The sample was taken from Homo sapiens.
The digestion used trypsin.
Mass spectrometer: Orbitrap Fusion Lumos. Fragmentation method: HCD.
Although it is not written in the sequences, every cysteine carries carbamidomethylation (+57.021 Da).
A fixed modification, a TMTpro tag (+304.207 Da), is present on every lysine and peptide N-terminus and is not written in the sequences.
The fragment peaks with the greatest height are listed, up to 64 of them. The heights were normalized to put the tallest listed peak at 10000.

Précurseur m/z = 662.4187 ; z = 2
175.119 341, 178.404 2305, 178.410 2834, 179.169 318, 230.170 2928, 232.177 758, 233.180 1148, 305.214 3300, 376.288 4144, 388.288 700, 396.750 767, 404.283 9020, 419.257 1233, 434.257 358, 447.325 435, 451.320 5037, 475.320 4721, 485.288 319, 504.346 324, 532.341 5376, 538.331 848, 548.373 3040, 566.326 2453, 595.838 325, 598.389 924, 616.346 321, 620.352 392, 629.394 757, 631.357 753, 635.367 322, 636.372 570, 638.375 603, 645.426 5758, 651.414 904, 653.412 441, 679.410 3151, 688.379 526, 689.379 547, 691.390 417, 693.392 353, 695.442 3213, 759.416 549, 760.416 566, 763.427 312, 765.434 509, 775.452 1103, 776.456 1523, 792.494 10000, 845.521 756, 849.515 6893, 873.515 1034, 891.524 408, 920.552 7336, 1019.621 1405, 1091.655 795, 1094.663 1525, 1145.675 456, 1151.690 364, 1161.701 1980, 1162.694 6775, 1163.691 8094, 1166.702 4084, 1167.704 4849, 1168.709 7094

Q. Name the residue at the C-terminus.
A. Lysine, K.

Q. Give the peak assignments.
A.
y1 451.320
y2 598.389
y3 695.442
y4 792.494
y4^2 396.750
y5 849.515
y6 920.552
b1 404.283
b2 475.320
b3 532.341
b4 629.394
b6 873.515
a1 376.288
a2 447.325
a3 504.346
a6 845.521
p-H2O^2 653.412
cleaved tag 305.214

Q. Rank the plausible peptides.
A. VAGPPFK, 99%

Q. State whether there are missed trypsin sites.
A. None.

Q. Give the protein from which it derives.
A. Mediator of RNA polymerase II transcription subunit 14 (MED14, O60244), residues 1289 to 1295.

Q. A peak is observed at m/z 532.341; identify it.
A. The signal at m/z 532.341 corresponds to b3, namely the first 3 residues (VAG), charge 1+.

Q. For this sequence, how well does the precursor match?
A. The computed m/z is 662.4177; the error is therefore +1.6 ppm.